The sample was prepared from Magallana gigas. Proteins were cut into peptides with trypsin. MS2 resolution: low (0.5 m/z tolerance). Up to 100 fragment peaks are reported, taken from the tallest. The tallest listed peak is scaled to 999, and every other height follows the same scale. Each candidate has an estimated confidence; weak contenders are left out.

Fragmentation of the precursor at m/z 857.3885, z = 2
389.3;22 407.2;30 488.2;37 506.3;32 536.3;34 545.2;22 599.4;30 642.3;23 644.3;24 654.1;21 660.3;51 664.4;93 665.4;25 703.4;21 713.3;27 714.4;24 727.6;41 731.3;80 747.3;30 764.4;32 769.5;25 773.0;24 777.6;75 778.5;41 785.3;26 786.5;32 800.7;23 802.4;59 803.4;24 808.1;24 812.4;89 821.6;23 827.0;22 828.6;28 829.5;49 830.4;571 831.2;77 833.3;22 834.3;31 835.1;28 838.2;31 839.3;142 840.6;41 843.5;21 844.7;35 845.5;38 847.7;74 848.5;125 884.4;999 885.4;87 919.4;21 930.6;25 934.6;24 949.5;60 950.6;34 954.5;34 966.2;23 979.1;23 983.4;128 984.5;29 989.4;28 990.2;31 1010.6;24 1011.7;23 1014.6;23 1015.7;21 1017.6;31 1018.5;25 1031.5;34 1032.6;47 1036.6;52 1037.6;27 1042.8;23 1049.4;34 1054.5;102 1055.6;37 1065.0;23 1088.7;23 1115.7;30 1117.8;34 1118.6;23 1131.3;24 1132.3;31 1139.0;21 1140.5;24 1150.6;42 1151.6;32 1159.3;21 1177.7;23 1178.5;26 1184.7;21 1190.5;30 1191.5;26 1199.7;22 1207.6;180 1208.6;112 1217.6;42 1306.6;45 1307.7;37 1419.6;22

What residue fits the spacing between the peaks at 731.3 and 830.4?
For a gap of 99.1, the match is valine (V), with residue mass 99.1.

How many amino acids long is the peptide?
It contains 15 residues.

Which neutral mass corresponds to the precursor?
Applying (m/z − 1.00728) × 2 yields 1712.762 Da.

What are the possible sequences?
GEFYYAVPGMYGGFR
Confidence in the match: very high
Runners-up: none

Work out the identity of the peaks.
599.4  y5
642.3  b5-H2O
660.3  b5
703.4  a6
731.3  b6
812.4  b7-H2O
830.4  b7
831.2  b7 isotope
848.5  p-H2O(2+)
884.4  y8
885.4  y8 isotope
983.4  y9
984.5  b9
1054.5  y10
1055.6  y10 isotope
1217.6  y11

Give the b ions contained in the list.
b5, b6, b7 and b9.

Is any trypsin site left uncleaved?
Zero.